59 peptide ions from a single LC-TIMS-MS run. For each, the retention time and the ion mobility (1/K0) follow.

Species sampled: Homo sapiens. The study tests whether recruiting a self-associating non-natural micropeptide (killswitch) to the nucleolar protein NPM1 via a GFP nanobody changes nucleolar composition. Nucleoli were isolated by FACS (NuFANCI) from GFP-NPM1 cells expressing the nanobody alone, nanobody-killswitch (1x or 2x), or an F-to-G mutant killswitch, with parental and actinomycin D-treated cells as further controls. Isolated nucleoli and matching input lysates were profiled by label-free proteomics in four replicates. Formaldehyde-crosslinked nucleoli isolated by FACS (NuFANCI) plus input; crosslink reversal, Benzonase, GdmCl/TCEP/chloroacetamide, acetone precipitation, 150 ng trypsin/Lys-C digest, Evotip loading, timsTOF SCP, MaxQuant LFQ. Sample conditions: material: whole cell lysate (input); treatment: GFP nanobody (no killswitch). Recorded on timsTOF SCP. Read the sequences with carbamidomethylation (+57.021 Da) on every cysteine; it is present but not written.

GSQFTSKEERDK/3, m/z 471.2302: 10.8 min, 1/K0 0.753
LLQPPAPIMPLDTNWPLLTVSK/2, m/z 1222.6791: 62.7 min, 1/K0 1.351
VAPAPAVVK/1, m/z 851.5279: 18.0 min, 1/K0 1.264
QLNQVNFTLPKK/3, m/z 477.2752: 30.9 min, 1/K0 0.761
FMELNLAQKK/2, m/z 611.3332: 30.3 min, 1/K0 0.971
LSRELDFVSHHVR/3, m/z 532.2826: 24.7 min, 1/K0 0.809
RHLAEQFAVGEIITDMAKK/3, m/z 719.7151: 42.2 min, 1/K0 0.985
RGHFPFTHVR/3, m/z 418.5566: 17.0 min, 1/K0 0.744
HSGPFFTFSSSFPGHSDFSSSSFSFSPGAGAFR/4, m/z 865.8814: 52.9 min, 1/K0 1.098
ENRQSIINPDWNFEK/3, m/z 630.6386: 37.2 min, 1/K0 0.832
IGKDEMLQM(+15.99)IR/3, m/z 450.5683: 34.3 min, 1/K0 0.771
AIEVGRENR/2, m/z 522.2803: 12.3 min, 1/K0 0.848
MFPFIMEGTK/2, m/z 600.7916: 48.6 min, 1/K0 0.892
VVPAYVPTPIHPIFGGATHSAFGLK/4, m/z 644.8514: 46.8 min, 1/K0 0.962
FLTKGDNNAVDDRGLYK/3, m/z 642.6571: 23.3 min, 1/K0 0.910
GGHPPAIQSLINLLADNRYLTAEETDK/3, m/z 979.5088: 58.3 min, 1/K0 1.158
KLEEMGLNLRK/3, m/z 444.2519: 23.9 min, 1/K0 0.730
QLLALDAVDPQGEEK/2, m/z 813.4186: 40.2 min, 1/K0 1.061
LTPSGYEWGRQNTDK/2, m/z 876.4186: 22.5 min, 1/K0 1.131
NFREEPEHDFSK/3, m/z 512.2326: 15.8 min, 1/K0 0.809
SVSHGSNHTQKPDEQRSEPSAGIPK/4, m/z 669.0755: 12.1 min, 1/K0 0.938
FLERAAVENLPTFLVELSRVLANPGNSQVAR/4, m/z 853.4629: 63.3 min, 1/K0 1.076
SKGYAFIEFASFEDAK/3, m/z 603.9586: 45.3 min, 1/K0 0.905
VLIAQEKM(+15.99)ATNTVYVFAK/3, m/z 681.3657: 46.4 min, 1/K0 0.851
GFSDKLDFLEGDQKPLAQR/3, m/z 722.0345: 39.4 min, 1/K0 0.924
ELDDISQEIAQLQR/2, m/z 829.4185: 44.8 min, 1/K0 1.063
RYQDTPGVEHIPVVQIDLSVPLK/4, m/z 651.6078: 48.6 min, 1/K0 0.918
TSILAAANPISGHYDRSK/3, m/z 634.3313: 30.8 min, 1/K0 0.894
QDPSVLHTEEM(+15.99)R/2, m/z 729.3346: 20.7 min, 1/K0 1.012
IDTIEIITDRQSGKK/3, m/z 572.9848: 28.7 min, 1/K0 0.806
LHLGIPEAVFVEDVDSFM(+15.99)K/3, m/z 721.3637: 54.5 min, 1/K0 0.907
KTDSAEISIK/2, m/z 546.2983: 18.8 min, 1/K0 0.895
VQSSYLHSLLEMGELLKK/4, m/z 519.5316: 51.6 min, 1/K0 0.823
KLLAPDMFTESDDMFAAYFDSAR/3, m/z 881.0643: 58.8 min, 1/K0 0.982
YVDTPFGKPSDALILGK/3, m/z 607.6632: 42.1 min, 1/K0 0.820
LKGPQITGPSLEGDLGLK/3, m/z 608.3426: 40.5 min, 1/K0 0.829
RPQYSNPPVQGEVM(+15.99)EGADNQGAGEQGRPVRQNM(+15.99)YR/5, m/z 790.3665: 25.2 min, 1/K0 0.991
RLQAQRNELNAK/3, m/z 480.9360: 11.6 min, 1/K0 0.785
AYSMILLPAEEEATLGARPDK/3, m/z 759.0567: 46.1 min, 1/K0 0.997
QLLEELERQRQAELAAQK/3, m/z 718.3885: 33.4 min, 1/K0 0.956
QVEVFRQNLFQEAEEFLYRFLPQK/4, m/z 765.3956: 63.7 min, 1/K0 0.961
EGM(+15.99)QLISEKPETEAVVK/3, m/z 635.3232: 32.0 min, 1/K0 0.898
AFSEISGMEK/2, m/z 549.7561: 26.0 min, 1/K0 0.840
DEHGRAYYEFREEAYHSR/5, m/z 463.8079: 20.1 min, 1/K0 0.791
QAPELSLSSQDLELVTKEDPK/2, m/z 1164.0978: 42.5 min, 1/K0 1.363
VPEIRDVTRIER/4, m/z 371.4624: 26.1 min, 1/K0 0.711
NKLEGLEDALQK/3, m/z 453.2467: 30.2 min, 1/K0 0.749
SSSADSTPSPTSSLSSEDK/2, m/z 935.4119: 18.9 min, 1/K0 1.094
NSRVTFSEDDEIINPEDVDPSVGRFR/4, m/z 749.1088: 41.4 min, 1/K0 0.969
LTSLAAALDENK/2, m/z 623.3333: 34.5 min, 1/K0 0.940
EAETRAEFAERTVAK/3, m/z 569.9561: 16.5 min, 1/K0 0.848
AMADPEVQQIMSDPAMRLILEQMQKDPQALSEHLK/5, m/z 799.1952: 58.9 min, 1/K0 0.994
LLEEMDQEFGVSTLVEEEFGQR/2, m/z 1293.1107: 58.9 min, 1/K0 1.329
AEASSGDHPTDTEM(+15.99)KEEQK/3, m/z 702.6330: 11.4 min, 1/K0 0.892
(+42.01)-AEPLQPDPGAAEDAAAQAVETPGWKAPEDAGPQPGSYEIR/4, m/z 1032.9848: 47.3 min, 1/K0 1.145
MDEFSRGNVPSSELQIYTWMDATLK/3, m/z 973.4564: 55.5 min, 1/K0 1.007
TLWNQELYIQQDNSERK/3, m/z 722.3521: 35.8 min, 1/K0 0.945
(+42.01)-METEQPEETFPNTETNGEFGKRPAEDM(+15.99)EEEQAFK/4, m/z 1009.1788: 37.4 min, 1/K0 1.073
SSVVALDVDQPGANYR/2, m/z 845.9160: 33.1 min, 1/K0 1.066